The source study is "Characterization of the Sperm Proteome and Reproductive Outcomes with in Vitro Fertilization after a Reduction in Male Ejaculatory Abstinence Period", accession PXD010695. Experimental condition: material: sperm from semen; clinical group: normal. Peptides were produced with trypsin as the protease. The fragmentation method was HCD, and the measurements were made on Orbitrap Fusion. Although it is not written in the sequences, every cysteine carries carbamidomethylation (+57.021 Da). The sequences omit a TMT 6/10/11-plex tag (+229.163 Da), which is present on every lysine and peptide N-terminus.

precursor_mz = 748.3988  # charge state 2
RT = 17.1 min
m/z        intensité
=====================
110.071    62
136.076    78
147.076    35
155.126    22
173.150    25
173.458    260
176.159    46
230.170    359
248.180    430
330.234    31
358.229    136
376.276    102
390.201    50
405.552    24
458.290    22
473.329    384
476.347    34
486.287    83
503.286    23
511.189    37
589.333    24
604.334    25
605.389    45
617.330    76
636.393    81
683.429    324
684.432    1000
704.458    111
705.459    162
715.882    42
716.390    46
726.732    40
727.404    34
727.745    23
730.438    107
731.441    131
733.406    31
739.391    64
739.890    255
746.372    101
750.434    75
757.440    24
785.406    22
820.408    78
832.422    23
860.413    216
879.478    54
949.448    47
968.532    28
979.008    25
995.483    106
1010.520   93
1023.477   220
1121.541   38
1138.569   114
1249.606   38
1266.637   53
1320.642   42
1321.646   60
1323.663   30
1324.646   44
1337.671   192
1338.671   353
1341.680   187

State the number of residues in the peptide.
Number of residues: 8.

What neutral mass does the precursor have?
1494.783 Da, from (m/z − 1.00728) × 2.

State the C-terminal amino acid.
The residue is lysine (K).

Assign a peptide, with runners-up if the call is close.
QQMENYPK
Confidence in the match: probable

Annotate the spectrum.
* 136.08 = immonium Y
* 230.17 = cleaved tag
* 330.23 = a1
* 358.23 = b1
* 376.28 = y1
* 458.29 = a2
* 473.33 = y2
* 486.29 = b2
* 589.33 = a3
* 617.33 = b3
* 636.39 = y3
* 733.41 = y4-NH3
* 739.39 = parent-H2O++
* 739.89 = parent-NH3++
* 746.37 = b4
* 750.43 = y4
* 832.42 = a5
* 860.41 = b5
* 879.48 = y5
* 995.48 = a6
* 1010.52 = y6
* 1023.48 = b6
* 1121.54 = y7-NH3
* 1138.57 = y7

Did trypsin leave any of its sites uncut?
None.

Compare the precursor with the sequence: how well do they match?
Calc. m/z 748.4026, error -5.1 ppm.

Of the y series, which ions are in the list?
y1, y2, y3, y4, y5, y6 and y7.